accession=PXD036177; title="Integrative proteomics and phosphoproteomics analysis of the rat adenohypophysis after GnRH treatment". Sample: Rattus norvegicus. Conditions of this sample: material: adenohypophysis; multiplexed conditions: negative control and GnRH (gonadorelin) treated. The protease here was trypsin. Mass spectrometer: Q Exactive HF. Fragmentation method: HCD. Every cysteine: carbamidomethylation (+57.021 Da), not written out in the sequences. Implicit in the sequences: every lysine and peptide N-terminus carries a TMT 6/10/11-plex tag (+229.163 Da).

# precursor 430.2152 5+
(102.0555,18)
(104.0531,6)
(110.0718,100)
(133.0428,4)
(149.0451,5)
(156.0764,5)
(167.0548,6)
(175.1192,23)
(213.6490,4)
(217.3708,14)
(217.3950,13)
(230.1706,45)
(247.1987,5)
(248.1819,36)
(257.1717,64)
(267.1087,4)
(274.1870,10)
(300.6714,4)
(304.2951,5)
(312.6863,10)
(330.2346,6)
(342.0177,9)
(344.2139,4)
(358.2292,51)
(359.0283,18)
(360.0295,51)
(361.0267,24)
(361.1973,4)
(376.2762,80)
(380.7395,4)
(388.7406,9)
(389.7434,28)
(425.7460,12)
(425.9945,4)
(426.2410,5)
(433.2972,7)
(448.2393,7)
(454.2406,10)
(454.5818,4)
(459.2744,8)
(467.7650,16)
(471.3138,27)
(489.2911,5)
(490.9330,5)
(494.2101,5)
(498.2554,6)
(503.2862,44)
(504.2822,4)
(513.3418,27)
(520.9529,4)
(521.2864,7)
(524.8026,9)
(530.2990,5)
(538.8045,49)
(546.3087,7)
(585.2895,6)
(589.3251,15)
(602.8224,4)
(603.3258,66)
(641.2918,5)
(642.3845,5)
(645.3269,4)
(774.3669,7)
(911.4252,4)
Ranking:
1. QLVMNHM[+15.9949]HHEDQQVR [50%]
2. QLVM[+15.9949]NHMHHEDQQVR [45%]
Protein: V-type proton ATPase subunit H (Atp6v1h, A0A8I5ZWI2)
Measured neutral mass: 2146.040 Da
What each peak is for the leading candidate:
mz,ion
102.06,imm E
104.05,imm M
110.07,imm H
175.12,y1
230.17,tag ion
274.19,y2
330.23,a1
358.23,b1
467.77,b6-H2O^2+
471.31,b2
530.30,y4
645.33,y5
774.37,y6
911.43,y7